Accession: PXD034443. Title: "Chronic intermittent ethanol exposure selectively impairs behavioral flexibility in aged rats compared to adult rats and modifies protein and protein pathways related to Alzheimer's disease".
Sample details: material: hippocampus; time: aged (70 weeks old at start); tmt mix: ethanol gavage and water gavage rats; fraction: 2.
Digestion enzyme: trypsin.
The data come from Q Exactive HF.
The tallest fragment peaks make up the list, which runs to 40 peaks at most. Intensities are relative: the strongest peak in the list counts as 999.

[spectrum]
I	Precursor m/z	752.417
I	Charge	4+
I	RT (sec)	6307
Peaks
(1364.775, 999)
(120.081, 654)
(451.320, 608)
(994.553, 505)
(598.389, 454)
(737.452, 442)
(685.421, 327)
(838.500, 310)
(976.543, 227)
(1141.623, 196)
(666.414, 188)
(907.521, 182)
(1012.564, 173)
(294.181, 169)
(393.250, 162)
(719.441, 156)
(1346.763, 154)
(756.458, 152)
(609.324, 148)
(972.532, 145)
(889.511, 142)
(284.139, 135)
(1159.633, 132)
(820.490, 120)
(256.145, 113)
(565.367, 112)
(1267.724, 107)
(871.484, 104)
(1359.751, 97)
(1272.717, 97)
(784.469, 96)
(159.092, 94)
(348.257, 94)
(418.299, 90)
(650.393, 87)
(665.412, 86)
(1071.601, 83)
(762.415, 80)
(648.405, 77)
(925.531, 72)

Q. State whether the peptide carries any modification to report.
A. Yes, the peptide carries a TMTpro tag on the N-terminus and a TMTpro tag on K22.

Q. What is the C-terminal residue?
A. Lysine, K.

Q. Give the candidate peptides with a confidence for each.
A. [+304.2071]-LFTATSSFLSPWPPVVTDASFK[+304.2071] (confidence 99%)

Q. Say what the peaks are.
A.
- 120.081: immonium F
- 159.092: immonium W
- 256.145: internal PW-CO
- 284.139: internal PW
- 294.181: internal PPV
- 393.250: internal PPVV
- 418.299: b1
- 451.320: y1
- 565.367: b2
- 598.389: y2
- 609.324: internal PPVVTD
- 648.405: b3-H2O
- 666.414: b3
- 685.421: y3
- 719.441: b4-H2O
- 737.452: b4
- 756.458: y4
- 820.490: b5-H2O
- 838.500: b5
- 871.484: y5
- 907.521: b6-H2O
- 925.531: b6
- 972.532: y6
- 994.553: b7-H2O
- 1012.564: b7
- 1071.601: y7
- 1141.623: b8-H2O
- 1159.633: b8
- 1267.724: y9
- 1272.717: b9
- 1346.763: y10-H2O
- 1359.751: b10
- 1364.775: y10